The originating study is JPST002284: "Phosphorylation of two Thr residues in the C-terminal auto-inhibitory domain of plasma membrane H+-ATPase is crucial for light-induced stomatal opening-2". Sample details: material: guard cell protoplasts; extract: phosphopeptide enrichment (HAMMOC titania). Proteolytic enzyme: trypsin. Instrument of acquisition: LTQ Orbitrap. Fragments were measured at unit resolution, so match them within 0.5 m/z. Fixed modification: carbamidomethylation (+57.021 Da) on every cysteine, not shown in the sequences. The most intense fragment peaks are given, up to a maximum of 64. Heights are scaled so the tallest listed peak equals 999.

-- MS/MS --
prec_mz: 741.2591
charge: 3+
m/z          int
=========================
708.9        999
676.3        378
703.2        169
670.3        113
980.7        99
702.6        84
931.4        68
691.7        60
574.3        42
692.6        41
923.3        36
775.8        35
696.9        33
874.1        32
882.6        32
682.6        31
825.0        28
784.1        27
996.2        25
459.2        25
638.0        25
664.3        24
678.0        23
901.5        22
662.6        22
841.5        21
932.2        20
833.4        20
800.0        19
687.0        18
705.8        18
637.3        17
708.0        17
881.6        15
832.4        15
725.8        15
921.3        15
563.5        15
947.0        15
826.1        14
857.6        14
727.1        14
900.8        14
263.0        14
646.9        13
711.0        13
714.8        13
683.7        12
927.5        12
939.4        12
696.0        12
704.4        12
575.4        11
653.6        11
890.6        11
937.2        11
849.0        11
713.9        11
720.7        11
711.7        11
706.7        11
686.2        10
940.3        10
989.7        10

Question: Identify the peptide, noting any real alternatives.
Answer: {"FDDYDRDS[Phospho]ES[Phospho]EEDNLGR": "fairly confident"}

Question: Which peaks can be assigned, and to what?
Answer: 459.2 -> y4, 574.3 -> y5, 703.2 -> y6, 841.5 -> y13(2+), 980.7 -> y15(2+), 931.4 -> y15-H3PO4(2+), 775.8 -> b12-H3PO4(2+), 833.4 -> b13-H3PO4(2+), 708.9 -> parent-H3PO4(3+), 575.4 -> y5 isotope, 704.4 -> y6 isotope

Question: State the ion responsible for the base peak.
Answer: The ion observed at m/z 708.9 is parent-H3PO4(3+). It represents the whole peptide after loss of phosphoric acid.

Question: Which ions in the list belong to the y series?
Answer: y4, y5, y6, y13 and y15.

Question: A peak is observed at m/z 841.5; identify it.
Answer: Peak m/z 841.5 -> y13(2+): the last 13 residues (DRDSESEEDNLGR), charge 2+.